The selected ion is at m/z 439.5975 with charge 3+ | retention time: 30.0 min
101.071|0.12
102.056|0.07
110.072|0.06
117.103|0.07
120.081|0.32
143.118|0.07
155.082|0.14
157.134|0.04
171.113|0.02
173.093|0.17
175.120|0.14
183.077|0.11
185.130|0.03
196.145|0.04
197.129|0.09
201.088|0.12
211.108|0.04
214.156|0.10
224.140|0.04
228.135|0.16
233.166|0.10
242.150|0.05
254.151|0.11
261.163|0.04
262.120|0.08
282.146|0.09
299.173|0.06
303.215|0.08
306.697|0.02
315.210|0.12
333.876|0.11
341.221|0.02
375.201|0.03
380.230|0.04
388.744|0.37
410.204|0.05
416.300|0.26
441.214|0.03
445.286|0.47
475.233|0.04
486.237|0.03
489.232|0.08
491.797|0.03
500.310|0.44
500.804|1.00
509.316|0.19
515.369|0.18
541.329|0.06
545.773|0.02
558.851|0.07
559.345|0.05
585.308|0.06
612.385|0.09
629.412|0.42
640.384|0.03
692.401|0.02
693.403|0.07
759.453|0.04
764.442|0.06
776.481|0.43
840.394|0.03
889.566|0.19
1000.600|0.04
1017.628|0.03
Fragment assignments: 175.120 is y1+ +R | 303.215 is y2+ +K | 416.300 is y3+ +L | 515.369 is y4+ +V | 629.412 is y5+ +N | 315.210 is y5++ | 776.481 is y6+ +F | 388.744 is y6++ | 889.566 is y7+ +L | 445.286 is y7++ | 1017.628 is y8+ +Q | 509.316 is y8++ | 558.851 is y9++ +V | 201.088 is b2+ +EA | 612.385 is y5-NH3+ | 306.697 is y5-NH3++ | 759.453 is y6-NH3+ | 380.230 is y6-NH3++ | 1000.600 is y8-NH3+ | 500.804 is y8-NH3++ | 183.077 is b2-H2O+ | 282.146 is b3-H2O+ | 410.204 is b4-H2O+ | 102.056 is a1+ | 173.093 is a2+ | 143.118 is int. AV-CO | 171.113 is int. AV | 214.156 is int. QL-CO | 228.135 is int. VQ | 233.166 is int. LF-CO | 242.150 is int. QL | 261.163 is int. LF | 262.120 is int. FN | 299.173 is int. AVQ | 341.221 is int. VQL | 375.201 is int. LFN | 101.071 is imm(Q) | 120.081 is imm(F)
Proposed sequence: EAVQLFNVLKR (very strong)
Monoisotopic mass: 1315.7612 Da; Precursor error: +7.2 ppm; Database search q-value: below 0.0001; Protein match: Small ribosomal subunit protein uS4 (rps4, Q6LXN0); Organism: Methanococcus maripaludis; Measured neutral mass: 1315.771 Da

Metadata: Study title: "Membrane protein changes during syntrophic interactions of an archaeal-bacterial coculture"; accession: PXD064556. Organisms in this study: Nitratidesulfovibrio vulgaris str. Hildenborough and Methanococcus maripaludis S2. Recorded for this sample: material: whole cells; medium: CCMA medium, anaerobic, 37 °C; time: stationary phase. Cleaved with trypsin. Spectra were acquired by HCD fragmentation; the instrument was Orbitrap Exploris 480.